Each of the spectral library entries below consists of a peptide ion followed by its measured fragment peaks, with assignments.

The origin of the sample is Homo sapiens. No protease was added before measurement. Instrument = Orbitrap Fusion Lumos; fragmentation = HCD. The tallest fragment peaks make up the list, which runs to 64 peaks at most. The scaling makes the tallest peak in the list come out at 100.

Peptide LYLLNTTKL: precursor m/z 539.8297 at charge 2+
114.091=3.19 y1-H2O;
120.081=15.34;
129.102=17.76;
132.102=4.05 y1;
136.076=52.25 Y immonium;
166.086=14.09;
178.217=3.35;
182.081=5.79;
185.129=2.24;
187.144=7.39;
199.181=5.31 LL-CO internal;
201.123=3.61;
215.139=3.60;
216.098=5.45 NT internal;
227.176=5.23 LL internal;
230.150=6.88 TK internal;
233.165=6.32;
237.124=4.94;
249.160=100.00 a2;
250.119=4.53;
260.197=12.59 y2;
261.160=2.40;
263.104=4.40;
270.039=2.28;
277.155=57.71 b2;
280.130=4.90;
301.059=2.53;
324.102=2.41;
341.219=3.68 LLN internal;
361.245=8.69 y3;
382.108=2.54;
390.239=12.95 b3;
394.209=2.20;
412.219=6.56;
424.255=2.62;
442.268=2.66 LLNT internal;
445.241=2.67 NTTK internal;
462.292=8.80 y4;
507.294=4.20;
511.289=2.18;
521.370=3.16;
522.317=2.42;
523.351=2.36;
525.305=7.27;
543.313=2.56;
558.328=4.91 y5-H2O;
576.336=26.15 y5;
671.410=6.54 y6-H2O;
685.437=2.27;
686.442=5.90;
687.444=5.95;
689.420=42.41 y6;
699.378=2.61;
727.308=2.29;
728.309=5.15;
784.493=4.57 y7-H2O;
785.484=3.54 y7-NH3;
799.523=4.17;
800.425=5.05;
800.524=5.70;
802.504=98.14 y7;
864.448=5.22;
913.512=2.22;
965.567=32.93 y8
Estimated probability: 99%

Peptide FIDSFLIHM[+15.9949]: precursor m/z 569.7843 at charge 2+
110.071=10.48 H immonium;
120.081=72.12 F immonium;
123.117=8.24;
129.102=20.73;
132.102=10.17;
136.076=100.00;
166.086=15.48;
169.097=7.76;
173.129=7.19;
178.217=13.23;
184.073=8.33;
185.165=7.75;
186.124=17.90;
187.144=7.79;
188.070=6.76;
199.180=10.15;
201.123=7.44;
202.107=6.86;
208.108=11.04;
209.092=6.66;
214.118=8.20;
215.139=27.27;
216.124=7.58;
227.176=6.35;
229.155=8.98;
230.114=7.40;
231.170=7.29;
233.165=64.94 a2;
237.123=6.66;
239.113=5.99 y2-CH4SO;
249.160=22.91;
261.160=10.87 b2;
263.139=21.34;
277.155=11.31;
284.682=6.38;
303.112=33.64 y2;
323.135=23.55;
391.744=11.99;
394.209=46.02;
416.197=7.03 y3;
422.203=19.96;
439.230=8.07;
462.806=6.47;
463.220=7.98 b4;
463.767=8.94;
528.779=12.17;
542.293=6.79;
552.314=94.09;
585.294=8.79;
698.384=12.48;
713.361=10.49;
748.363=12.30;
763.380=7.42 y6;
814.410=17.57 y7-CH4SO;
834.458=8.14;
843.448=5.89;
861.449=39.38;
878.406=39.82 y7;
911.428=13.20;
946.536=14.83;
974.531=24.71;
996.513=11.69;
997.520=13.48;
1024.513=18.35
Estimated probability: 99%